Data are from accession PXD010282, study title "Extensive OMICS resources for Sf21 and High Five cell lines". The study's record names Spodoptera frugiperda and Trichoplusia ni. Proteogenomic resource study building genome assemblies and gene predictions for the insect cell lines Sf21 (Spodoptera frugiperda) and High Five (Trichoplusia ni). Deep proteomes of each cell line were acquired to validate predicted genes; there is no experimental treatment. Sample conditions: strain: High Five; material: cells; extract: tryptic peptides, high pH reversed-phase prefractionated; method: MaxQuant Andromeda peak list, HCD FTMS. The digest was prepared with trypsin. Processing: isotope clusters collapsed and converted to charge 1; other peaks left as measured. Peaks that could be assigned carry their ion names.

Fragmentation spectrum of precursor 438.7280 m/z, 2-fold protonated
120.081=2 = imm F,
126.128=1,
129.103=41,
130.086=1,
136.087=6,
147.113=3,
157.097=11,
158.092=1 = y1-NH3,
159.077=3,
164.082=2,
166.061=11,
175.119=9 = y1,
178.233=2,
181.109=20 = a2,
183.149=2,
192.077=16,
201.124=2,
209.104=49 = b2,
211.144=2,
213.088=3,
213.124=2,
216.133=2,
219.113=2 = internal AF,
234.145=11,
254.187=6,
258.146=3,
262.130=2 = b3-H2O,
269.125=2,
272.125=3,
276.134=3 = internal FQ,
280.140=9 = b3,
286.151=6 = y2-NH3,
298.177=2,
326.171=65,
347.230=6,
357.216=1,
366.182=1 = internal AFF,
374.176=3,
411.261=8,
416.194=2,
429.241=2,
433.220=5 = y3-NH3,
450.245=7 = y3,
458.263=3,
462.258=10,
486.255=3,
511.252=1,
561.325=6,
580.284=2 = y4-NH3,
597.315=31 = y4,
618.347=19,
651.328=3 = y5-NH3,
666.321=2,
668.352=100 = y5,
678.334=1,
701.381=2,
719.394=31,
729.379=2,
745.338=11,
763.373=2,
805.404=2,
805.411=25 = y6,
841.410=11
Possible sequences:
1. AHAFFQR | probable, 95%
PTMs: none
Formula: C41H57N13O9
From protein: HECT-type E3 ubiquitin transferase (LOC113492745, A0A7E5VD20)
Location: 1951-1957
Protein's organism: Trichoplusia ni
Order not shown by the fragments: F5-Q6